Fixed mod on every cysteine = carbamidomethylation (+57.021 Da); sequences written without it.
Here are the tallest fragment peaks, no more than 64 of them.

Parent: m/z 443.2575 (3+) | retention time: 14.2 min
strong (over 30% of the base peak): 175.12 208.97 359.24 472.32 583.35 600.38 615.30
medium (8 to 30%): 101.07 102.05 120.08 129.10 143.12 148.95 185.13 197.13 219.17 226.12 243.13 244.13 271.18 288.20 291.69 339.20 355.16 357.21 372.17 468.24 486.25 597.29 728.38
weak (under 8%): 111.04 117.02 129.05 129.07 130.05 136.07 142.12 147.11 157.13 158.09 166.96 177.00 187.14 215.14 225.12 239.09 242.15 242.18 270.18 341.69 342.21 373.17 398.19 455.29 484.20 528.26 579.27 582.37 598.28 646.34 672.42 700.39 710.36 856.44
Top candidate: DKIEEIQLALR
P(correct): 99%
Modifications: none; Formula: C58H102N16O19; Explained intensity: 69%; Precursor neutral mass: 1326.751 Da
Annotated peaks: 175.12 is y1 | 288.20 is y2 | 359.24 is y3 | 472.32 is y4 | 600.38 is y5 | 244.13 is b2 | 357.21 is b3 | 486.25 is b4 | 615.30 is b5 | 728.38 is b6 | 856.44 is b7 | 158.09 is y1-NH3 | 271.18 is y2-NH3 | 342.21 is y3-NH3 | 455.29 is y4-NH3 | 583.35 is y5-NH3 | 226.12 is b2-H2O | 339.20 is b3-H2O | 468.24 is b4-H2O | 597.29 is b5-H2O | 710.36 is b6-H2O | 700.39 is a6 | 157.13 is internal-LA-CO | 185.13 is internal-LA | 215.14 is internal-IE-CO | 225.12 is internal-IE-H2O | 242.15 is internal-IQ | 242.18 is internal-KI | 243.13 is internal-IE | 372.17 is internal-IEE | 101.07 is imm Q | 102.05 is imm E

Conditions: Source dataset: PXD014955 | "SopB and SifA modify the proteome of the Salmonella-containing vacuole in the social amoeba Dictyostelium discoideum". Organisms in this study: Dictyostelium discoideum and Salmonella enterica subsp. enterica serovar Typhimurium str. 14028S. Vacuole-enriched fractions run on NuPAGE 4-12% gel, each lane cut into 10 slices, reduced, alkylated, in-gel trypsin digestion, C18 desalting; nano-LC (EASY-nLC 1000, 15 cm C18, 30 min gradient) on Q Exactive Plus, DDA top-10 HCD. Protein digestion was performed with trypsin. For these spectra the fragmentation method was HCD.